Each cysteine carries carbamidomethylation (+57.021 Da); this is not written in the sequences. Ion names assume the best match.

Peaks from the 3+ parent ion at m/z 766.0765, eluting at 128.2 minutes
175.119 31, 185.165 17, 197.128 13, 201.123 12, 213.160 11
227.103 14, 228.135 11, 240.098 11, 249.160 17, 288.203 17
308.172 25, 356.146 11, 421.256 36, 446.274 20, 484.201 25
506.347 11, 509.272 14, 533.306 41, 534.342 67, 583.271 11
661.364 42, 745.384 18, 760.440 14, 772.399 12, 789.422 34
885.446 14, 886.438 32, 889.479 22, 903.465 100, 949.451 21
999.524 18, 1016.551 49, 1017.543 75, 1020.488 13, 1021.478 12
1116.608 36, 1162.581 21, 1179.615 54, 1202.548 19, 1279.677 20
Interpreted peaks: 175.119 y1 | 288.203 y2 | 446.274 y4 | 533.306 y5 | 661.364 y6 | 789.422 y7 | 903.465 y8 | 1016.551 y9 | 1179.615 y10 | 308.172 b3 | 421.256 b4 | 534.342 b5 | 760.440 b7 | 889.479 b8 | 1017.543 b9 | 509.272 b9(2+) | 1116.608 b10 | 1279.677 b11 | 772.399 y7-NH3 | 886.438 y8-NH3 | 1162.581 y10-NH3 | 999.524 b9-H2O | 745.384 b13-NH3(2+) | 506.347 a5 | 227.103 int(PE) | 228.135 int(QV) | 356.146 int(PEE) | 484.201 int(PEEQ) | 583.271 int(PEEQV)
Putative peptide: IGHLLPEEQVYLNQQSGTIR picked at isotope +1 [0.90]
Modified residues: none | Theoretical neutral mass: 2294.2019 Da | Share of listed intensity explained: 85% | Bonds covered: 15 of 19 | From protein: E3 ubiquitin-protein ligase UBR5 (UBR5, O95071) | Position in protein: 1360-1379 | Species: Homo sapiens | Order not shown by the fragments: I1-H3, P6-E7, G17-T18

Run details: The sample under study is from Homo sapiens. The sample: material: cell line; strain: OVCAR5. Protein digestion was performed with trypsin. Fragmentation mode: HCD.